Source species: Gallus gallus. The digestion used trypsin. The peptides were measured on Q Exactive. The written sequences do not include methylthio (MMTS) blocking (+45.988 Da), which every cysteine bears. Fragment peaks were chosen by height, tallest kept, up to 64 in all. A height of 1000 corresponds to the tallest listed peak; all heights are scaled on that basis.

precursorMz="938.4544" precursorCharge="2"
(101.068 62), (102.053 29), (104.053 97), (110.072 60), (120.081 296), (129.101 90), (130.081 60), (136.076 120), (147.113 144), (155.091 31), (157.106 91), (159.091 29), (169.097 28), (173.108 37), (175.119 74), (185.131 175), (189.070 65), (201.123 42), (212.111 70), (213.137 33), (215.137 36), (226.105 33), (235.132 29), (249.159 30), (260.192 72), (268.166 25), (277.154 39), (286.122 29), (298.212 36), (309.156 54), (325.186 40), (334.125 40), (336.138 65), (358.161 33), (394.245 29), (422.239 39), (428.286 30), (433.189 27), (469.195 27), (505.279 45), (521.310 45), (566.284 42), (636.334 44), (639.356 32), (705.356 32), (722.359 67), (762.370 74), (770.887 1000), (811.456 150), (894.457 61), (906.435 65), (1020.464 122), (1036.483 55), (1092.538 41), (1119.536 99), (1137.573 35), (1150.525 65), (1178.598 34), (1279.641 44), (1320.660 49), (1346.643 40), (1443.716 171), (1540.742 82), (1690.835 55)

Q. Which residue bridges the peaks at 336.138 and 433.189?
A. It works out to 97.051, which fits proline (P) (residue mass 97.053).

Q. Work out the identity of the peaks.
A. 770.887 [y14++], 120.081 [F immonium], 1443.716 [y13+], 147.113 [y1+], 1020.464 [y9+], 1119.536 [y10+], 104.053 [M immonium], 129.101 [y1-H2O+], 1540.742 [y14+], 762.370 [y14-NH3++], 722.359 [y13++], 336.138 [b3+], 189.070 [b2+], 309.156 [PPN internal], 505.279 [y4+], 521.310 [PPNLV internal], 636.334 [PPNLVD internal], 325.186 [PNL internal], 1346.643 [y12+], 422.239 [PPNL internal], 705.356 [y6+], 102.053 [E immonium], 433.189 [b4+]

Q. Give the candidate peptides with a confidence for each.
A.
1. MGFPPNLVDEAAENMIK (0.99)

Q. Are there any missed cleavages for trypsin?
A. Missed sites: 0.